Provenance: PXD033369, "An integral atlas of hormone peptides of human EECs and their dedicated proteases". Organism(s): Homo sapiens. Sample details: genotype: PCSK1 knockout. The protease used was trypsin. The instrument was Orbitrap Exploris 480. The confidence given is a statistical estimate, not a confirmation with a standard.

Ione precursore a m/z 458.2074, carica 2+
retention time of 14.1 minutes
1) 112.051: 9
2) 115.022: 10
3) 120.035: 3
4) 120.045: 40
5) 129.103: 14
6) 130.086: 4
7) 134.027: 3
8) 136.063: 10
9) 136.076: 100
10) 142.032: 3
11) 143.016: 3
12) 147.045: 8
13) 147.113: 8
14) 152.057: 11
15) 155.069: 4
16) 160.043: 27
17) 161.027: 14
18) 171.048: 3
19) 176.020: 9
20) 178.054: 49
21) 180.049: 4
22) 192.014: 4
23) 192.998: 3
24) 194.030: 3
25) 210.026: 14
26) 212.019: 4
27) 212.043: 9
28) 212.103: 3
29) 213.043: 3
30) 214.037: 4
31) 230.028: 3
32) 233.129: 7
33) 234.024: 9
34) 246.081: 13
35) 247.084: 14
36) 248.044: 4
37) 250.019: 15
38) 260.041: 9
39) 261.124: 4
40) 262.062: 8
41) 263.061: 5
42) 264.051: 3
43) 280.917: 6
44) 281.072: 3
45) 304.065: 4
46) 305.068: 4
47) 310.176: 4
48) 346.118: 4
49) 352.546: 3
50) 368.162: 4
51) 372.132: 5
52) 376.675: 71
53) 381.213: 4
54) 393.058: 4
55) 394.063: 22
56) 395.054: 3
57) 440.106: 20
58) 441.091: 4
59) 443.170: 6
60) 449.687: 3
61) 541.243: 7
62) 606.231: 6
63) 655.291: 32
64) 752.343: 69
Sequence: YPNC[Carbamidomethyl]AYK (prob. 99%)
Mods: carbamidomethylation on C4
Molecular formula: C41H58N10O12S
Monoisotopic mass: 914.3956 Da
Explained intensity: 46%
Bonds covered: 6 of 6
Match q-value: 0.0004
From protein: Ribonuclease pancreatic (RNASE1, P61823)
Protein positions: 118-124
Protein's organism: Bos taurus
Fragment assignments:
129.103: y1-H2O
130.086: y1-NH3
136.076: immonium Y
147.113: y1
212.103: PN internal
233.129: a2
261.124: b2
310.176: y2
346.118: NC[Carbamidomethyl]A internal
368.162: y6-NH3²⁺
372.132: PNC[Carbamidomethyl] internal
376.675: y6²⁺
381.213: y3
443.170: PNC[Carbamidomethyl]A internal
449.687: p-NH3²⁺
541.243: y4
606.231: b5
655.291: y5
752.343: y6